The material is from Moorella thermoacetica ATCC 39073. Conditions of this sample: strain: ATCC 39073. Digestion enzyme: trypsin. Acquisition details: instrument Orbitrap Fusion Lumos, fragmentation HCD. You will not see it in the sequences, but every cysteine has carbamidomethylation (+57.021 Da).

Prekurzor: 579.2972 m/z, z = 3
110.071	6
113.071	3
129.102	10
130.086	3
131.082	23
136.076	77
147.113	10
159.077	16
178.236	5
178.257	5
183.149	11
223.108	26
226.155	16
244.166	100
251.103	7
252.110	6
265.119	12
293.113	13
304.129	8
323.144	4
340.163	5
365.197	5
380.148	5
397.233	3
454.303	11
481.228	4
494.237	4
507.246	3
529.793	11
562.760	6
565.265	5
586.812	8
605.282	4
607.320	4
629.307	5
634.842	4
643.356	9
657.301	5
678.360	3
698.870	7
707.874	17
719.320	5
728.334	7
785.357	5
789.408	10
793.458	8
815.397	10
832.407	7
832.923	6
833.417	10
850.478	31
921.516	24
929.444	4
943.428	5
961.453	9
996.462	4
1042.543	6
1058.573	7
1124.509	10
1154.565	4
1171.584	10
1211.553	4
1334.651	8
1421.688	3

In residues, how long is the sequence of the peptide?
It contains 16 residues.

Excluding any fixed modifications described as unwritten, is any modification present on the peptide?
The answer is no.

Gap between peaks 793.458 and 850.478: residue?
Spacing 57.020 -> glycine (G), residue mass 57.021.

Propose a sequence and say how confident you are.
- ASYEINHAGPNQPIPK, 99%

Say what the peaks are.
  110.071 H immonium
  129.102 y1-18
  130.086 y1-17
  131.082 a2
  136.076 Y immonium
  147.113 y1
  159.077 b2
  223.108 internal SY-28
  226.155 y2-18
  244.166 y2
  251.103 internal SY
  252.110 internal NH
  265.119 internal YE-28
  293.113 internal YE
  304.129 b3-18
  323.144 internal NHA
  340.163 internal PNQ
  380.148 internal SYE
  397.233 y7(2+)
  454.303 y4
  494.237 internal EINH
  529.793 y10(2+)
  586.812 y11(2+)
  634.842 y12-17(2+)
  643.356 y12(2+)
  698.870 y13-18(2+)
  707.874 y13(2+)
  789.408 y14(2+)
  793.458 y7
  832.923 y15(2+)
  850.478 y8
  921.516 y9
  943.428 b9
  1058.573 y10

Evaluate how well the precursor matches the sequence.
The computed m/z is 579.2969; the error is therefore +0.5 ppm.

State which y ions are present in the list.
y1, y2, y4, y7, y8, y9, y10, y11, y12, y13, y14 and y15.